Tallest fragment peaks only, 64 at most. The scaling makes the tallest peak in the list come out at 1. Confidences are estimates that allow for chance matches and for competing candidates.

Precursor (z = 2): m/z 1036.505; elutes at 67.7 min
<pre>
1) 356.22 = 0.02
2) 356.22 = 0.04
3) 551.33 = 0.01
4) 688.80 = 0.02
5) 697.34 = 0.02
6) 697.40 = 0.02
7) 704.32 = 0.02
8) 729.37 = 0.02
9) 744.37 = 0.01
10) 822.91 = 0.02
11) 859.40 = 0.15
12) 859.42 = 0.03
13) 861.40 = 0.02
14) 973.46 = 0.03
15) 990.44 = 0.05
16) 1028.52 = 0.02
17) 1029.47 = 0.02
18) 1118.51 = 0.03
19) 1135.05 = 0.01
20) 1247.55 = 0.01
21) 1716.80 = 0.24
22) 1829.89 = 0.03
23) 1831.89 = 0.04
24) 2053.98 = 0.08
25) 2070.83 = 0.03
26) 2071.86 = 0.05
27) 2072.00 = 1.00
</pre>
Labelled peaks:
m/z 356.22: b3
m/z 697.40: b6
m/z 704.32: y6
m/z 990.44: y9
m/z 1118.51: y10
m/z 1247.55: y11
m/z 1716.80: y15
m/z 1829.89: y16
m/z 2072.00: parent
Match: ELIPLMQEQGTQEEEAAR - strong
Elemental formula: C86H142N24O33S
Calculated mass: 2070.9892 Da
Matched intensity: 70%
Backbone bonds with an ion: 7 of 17
Measured neutral mass: 2070.995 Da

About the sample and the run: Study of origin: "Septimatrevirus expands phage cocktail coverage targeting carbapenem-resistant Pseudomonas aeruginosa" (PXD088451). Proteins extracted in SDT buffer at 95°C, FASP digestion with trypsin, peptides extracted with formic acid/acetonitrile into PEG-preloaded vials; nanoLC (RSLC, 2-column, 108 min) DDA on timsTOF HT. Enzymatic digestion was performed using trypsin. Instrument used: timsTOF HT.